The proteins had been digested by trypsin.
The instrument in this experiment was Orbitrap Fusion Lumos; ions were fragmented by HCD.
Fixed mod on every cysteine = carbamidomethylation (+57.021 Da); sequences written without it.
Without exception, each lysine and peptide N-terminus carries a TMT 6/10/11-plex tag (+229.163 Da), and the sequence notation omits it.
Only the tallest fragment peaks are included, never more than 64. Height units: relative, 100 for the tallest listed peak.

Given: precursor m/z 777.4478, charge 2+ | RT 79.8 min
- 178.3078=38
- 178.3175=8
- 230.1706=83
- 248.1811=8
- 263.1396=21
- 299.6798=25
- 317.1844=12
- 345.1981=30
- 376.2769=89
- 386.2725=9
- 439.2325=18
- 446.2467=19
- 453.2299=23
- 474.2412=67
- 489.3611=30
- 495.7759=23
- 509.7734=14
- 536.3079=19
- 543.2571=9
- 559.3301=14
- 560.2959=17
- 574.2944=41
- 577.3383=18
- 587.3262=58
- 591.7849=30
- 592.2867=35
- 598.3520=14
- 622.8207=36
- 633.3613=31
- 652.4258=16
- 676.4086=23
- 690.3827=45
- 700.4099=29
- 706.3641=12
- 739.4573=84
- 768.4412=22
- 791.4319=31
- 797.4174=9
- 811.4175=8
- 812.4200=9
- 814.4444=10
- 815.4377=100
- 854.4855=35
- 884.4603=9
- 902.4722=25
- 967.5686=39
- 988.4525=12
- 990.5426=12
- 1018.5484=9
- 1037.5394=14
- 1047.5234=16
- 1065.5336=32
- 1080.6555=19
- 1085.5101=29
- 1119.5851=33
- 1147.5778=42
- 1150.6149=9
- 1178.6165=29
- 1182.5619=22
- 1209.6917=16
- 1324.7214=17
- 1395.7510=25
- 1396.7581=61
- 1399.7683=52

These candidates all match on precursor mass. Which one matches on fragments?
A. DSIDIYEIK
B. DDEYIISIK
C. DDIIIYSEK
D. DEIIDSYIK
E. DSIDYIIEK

Candidate D: DEIIDSYIK. b and y ions with a match: 6 for A, 6 for B, 4 for C, 16 for D and 4 for E.

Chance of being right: 0.99
Assigned peaks: 376.2769 y1, 489.3611 y2, 652.4258 y3, 739.4573 y4, 854.4855 y5, 967.5686 y6, 1080.6555 y7, 1209.6917 y8, 345.1981 b1, 474.2412 b2, 587.3262 b3, 700.4099 b4, 815.4377 b5, 902.4722 b6, 1065.5336 b7, 1178.6165 b8, 884.4603 b6-18, 1047.5234 b7-18, 446.2467 a2, 559.3301 a3, 1037.5394 a7, 768.4412 p-18(2+), 230.1706 tag ion